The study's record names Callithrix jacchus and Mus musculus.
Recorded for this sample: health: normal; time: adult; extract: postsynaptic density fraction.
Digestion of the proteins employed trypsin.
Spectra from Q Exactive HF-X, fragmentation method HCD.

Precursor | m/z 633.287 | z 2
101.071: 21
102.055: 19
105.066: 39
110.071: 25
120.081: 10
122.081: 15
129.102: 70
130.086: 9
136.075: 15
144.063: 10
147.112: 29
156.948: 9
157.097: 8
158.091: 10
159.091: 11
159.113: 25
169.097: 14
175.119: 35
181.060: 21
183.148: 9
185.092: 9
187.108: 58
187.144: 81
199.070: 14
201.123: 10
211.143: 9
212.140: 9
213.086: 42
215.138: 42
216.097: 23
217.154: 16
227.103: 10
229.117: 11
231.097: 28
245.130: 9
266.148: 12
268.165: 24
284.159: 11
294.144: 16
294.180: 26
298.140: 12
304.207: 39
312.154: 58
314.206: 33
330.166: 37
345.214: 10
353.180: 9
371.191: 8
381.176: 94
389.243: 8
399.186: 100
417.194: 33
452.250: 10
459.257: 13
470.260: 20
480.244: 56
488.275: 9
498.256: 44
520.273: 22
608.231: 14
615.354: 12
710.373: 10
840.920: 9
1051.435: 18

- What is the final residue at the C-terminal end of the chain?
  Lysine, symbol K.

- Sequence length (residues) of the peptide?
  Its length is 11 residues.

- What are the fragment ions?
  y1 +K = 147.112, y5 = 608.231, y9 = 1051.435, b2 +TL = 215.138, b3 +D = 330.166, b4 +S = 417.194, y1-H2O = 129.102, y1-NH3 = 130.086, b3-H2O = 312.154, b4-H2O = 399.186, a2 = 187.144, imm. Q = 101.071, imm. E = 102.055

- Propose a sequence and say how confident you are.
  TLDSLQGC[Carboxymethyl]NEK
Conf.: 0.99
Other possibilities: n/a

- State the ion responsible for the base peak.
  You are looking at b4-H2O at m/z 399.186, which corresponds to the first 4 residues (TLDS), charge 1+ after loss of water.

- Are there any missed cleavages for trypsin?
  No missed cleavages.

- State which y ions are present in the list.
  y1, y5 and y9.